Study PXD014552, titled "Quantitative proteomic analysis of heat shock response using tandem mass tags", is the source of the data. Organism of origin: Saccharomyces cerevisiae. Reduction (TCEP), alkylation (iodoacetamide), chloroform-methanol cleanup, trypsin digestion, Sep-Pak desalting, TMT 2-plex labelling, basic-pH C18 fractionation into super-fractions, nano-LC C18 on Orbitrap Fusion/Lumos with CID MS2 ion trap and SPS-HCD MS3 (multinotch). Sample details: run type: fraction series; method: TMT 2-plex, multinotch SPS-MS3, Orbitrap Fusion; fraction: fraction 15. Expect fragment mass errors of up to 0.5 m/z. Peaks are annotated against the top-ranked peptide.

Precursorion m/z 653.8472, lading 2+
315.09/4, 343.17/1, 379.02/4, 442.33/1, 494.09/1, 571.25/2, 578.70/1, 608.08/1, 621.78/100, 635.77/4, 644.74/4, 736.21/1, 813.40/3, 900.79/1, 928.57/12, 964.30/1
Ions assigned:
y3 379.02
b1 343.17
b3 571.25
b5 813.40
b6 928.57
a1 315.09
precursor-H2O 2+ 644.74
Best hit: [TMT6plex]-LVELEDM[Oxidation]GR
ID confidence: 99%
Runners-up: none in contention
PTMs: a TMT 6/10/11-plex tag on the N-terminus and oxidation on M7
Chemical formula: C52[13C]4H96N13[15N]O19S
Precursor error: -0.2 ppm
Explained intensity: 21%
Bonds covered: 4 of 8
From protein: Mitochondrial-processing peptidase subunit alpha (MAS2, P11914)
Location: 386-394
Protein's organism: Saccharomyces cerevisiae
Measured neutral mass: 1305.680 Da
Order not shown by the fragments: V2-E3, L4-E5, M7-R9